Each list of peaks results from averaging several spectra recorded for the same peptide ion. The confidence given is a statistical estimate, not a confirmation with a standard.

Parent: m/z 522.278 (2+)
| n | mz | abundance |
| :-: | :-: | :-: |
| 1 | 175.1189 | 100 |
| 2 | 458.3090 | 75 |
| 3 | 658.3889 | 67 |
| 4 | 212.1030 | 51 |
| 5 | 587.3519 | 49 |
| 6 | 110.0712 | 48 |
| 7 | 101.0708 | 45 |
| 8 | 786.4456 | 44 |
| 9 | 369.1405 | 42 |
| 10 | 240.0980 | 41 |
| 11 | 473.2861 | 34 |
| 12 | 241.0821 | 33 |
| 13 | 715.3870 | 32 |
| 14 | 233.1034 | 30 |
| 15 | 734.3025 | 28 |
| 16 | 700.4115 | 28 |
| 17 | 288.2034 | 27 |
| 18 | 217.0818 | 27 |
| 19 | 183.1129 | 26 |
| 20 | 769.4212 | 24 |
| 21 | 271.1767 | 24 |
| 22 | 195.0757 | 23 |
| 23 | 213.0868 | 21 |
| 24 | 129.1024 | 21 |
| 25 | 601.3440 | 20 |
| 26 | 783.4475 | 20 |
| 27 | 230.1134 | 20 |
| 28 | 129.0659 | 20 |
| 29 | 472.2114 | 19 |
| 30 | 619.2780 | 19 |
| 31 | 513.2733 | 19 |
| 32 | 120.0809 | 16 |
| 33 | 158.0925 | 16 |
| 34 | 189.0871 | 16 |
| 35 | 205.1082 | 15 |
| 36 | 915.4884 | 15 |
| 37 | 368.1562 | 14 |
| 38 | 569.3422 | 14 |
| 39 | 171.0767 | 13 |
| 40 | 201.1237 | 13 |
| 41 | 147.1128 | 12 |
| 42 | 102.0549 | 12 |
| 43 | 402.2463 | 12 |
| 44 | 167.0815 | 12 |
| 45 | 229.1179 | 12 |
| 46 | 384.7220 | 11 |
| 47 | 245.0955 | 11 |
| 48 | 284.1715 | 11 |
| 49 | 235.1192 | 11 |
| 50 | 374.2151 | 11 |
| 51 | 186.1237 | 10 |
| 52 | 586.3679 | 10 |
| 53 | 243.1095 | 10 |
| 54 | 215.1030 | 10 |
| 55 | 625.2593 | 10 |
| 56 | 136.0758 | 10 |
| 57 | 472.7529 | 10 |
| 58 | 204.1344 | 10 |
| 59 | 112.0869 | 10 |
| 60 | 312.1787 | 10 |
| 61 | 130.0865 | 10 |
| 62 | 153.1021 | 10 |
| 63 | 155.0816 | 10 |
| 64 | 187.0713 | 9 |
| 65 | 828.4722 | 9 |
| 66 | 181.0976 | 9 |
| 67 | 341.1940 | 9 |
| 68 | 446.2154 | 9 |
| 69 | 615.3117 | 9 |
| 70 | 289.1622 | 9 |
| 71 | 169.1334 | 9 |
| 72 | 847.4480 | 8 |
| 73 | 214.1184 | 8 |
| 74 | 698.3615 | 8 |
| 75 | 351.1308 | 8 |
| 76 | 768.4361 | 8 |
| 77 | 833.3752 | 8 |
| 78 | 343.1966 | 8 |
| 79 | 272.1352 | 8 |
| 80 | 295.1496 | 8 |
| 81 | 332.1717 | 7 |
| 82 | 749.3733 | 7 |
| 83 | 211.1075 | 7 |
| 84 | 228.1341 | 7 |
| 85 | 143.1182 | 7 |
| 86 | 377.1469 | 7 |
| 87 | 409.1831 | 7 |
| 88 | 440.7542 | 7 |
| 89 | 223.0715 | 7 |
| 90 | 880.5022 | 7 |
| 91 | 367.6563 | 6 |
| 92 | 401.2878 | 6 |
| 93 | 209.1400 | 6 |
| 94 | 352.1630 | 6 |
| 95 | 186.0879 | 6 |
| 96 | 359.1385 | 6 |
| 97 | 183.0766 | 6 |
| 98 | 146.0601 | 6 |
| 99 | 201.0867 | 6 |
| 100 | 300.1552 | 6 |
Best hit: QEQAEGILR, probability 99%
Modifications: none; Formula: C43H74N14O16; Bond coverage: 8 of 8; Taxon: Escherichia coli; Stretches of unproven order: none
Peak identities: 101.0708 a1, 102.0549 immonium E, 112.0869 immonium R-NH3, 158.0925 y1-NH3, 175.1189 y1, 183.0766 internal AE-H2O, 187.0713 internal EG, 201.0867 internal AE, 230.1134 a2, 240.0980 b2-H2O, 241.0821 b2-NH3, 271.1767 y2-NH3, 288.2034 y2, 300.1552 internal EGI, 368.1562 b3-H2O, 369.1405 b3-NH3, 384.7220 y7-H2O++, 401.2878 y3, 458.3090 y4, 513.2733 parent-H2O++, 569.3422 y5-H2O, 587.3519 y5, 625.2593 b6-H2O, 658.3889 y6, 768.4361 y7-H2O, 769.4212 y7-NH3, 786.4456 y7, 915.4884 y8

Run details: Sampled organism(s): Escherichia coli. Fragmentation by HCD.